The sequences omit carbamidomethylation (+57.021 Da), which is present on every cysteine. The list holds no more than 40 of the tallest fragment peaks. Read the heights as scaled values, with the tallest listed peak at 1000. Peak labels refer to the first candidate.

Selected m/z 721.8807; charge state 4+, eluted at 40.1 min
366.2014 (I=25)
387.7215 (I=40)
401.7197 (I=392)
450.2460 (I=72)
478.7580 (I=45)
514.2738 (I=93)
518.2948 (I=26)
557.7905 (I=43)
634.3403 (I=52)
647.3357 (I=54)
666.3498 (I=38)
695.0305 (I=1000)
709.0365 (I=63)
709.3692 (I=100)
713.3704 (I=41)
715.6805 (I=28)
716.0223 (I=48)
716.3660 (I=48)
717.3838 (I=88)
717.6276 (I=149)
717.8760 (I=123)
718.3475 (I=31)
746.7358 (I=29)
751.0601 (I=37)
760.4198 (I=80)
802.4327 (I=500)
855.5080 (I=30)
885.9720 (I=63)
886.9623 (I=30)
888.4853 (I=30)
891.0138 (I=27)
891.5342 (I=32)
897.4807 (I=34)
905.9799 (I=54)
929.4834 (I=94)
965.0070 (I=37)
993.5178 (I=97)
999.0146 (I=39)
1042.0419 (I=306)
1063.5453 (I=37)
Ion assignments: {"b7++": 366.2014, "b8++": 401.7197, "b9++": 450.2460, "b10++": 478.7580, "b11++": 514.2738, "y4": 518.2948, "b12++": 557.7905, "b6": 634.3403, "y5": 647.3357, "b19+++": 666.3498, "y18+++": 695.0305, "b20+++": 709.0365, "b20+++ 13C": 709.3692, "prec-H2O++++": 717.3838, "prec-NH3++++": 717.6276, "prec-NH3++++ 13C": 717.8760, "b21+++": 746.7358, "y20+++": 751.0601, "y6": 760.4198, "b8": 802.4327, "y14++": 885.9720, "y7": 888.4853, "y24+++": 897.4807, "b18++": 905.9799, "y15++": 929.4834, "y16++": 965.0070, "y17++": 993.5178, "b19++": 999.0146, "y18++": 1042.0419}
Candidate peptides:
  GHRPVSPAPGASGLRPCLWQLETELR: 99%
Modified residues: only the fixed ones
Share of listed intensity explained: 91%
Neutral mass: 2883.494 Da
Order not shown by the fragments: G1-H2, R3-S6, G13-L18, T23-R26

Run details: Sample details: run type: standard. The spectra were recorded with HCD fragmentation. The sample consists of synthetic peptides.